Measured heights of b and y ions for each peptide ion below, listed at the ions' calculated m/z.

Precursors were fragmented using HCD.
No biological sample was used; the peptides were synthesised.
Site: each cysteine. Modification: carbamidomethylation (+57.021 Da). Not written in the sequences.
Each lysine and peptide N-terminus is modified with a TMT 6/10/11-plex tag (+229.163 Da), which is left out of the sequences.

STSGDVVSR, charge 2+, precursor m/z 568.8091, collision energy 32
962.499 <0.190> [b8];
875.467 <0.280> [b7];
820.416 <0.110> [y8];
776.399 <0.370> [b6];
719.368 <0.080> [y7];
677.330 <1.000> [b5];
632.336 <0.040> [y6];
562.303 <0.030> [b4];
505.282 <0.030> [b3];
460.288 <0.700> [y4];
418.250 <0.030> [b2];
317.202 <0.050> [b1];
262.151 <0.040> [y2];
175.119 <0.240> [y1]

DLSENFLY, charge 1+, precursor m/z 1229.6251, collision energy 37
1048.551 <0.030> [b7];
935.467 <0.140> [b6];
788.399 <0.610> [b5];
674.356 <0.440> [b4];
545.313 <0.410> [b3];
458.281 <0.390> [b2];
345.197 <1.000> [b1]

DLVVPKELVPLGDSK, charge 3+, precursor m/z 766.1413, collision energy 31
1451.924 <0.060> [b9];
1186.688 <0.030> [y9];
1057.646 <0.030> [y8];
976.613 <0.140> [y14^2];
944.561 <0.100> [y7];
920.071 <0.050> [y13^2];
917.558 <0.240> [b13^2];
870.537 <0.080> [y12^2];
860.045 <0.040> [b12^2];
845.493 <0.740> [y6];
831.534 <0.050> [b11^2];
821.003 <0.220> [y11^2];
774.992 <0.040> [b10^2];
748.440 <0.030> [y5];
726.466 <1.000> [b9^2];
676.931 <0.390> [b8^2];
656.418 <0.150> [b4];
635.356 <0.080> [y4];
620.389 <0.110> [b7^2];
578.335 <0.030> [y3];
557.350 <0.090> [b3];
555.868 <0.030> [b6^2];
463.308 <0.200> [y2];
458.281 <0.040> [b2];
423.250 <0.050> [y6^2];
376.276 <0.040> [y1];
345.197 <0.050> [b1]

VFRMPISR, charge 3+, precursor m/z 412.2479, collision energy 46
603.328 <0.160> [y5];
476.307 <0.370> [b2];
472.288 <0.570> [y4];
453.753 <0.030> [y7^2];
380.218 <0.020> [y6^2];
375.235 <0.260> [y3];
329.239 <1.000> [b1];
316.708 <0.580> [b3^2];
262.151 <0.390> [y2];
236.648 <0.040> [y4^2];
175.119 <0.840> [y1]

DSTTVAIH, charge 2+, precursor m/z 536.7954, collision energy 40
917.514 <0.020> [b7];
804.430 <0.180> [b6];
733.393 <0.170> [b5];
634.325 <0.170> [b4];
533.277 <0.040> [b3];
432.229 <0.030> [b2];
345.197 <0.120> [b1];
340.198 <0.020> [y3];
269.161 <0.060> [y2];
156.077 <1.000> [y1]

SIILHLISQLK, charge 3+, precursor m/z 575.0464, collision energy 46
930.619 <0.020> [y6];
817.534 <0.100> [y5];
793.513 <0.040> [b5];
704.450 <0.210> [y4];
656.454 <1.000> [b4];
617.418 <0.050> [y3];
543.370 <0.950> [b3];
489.360 <0.170> [y2];
453.802 <0.020> [b6^2];
430.286 <0.480> [b2];
397.260 <0.140> [b5^2];
376.276 <0.280> [y1];
317.202 <0.160> [b1]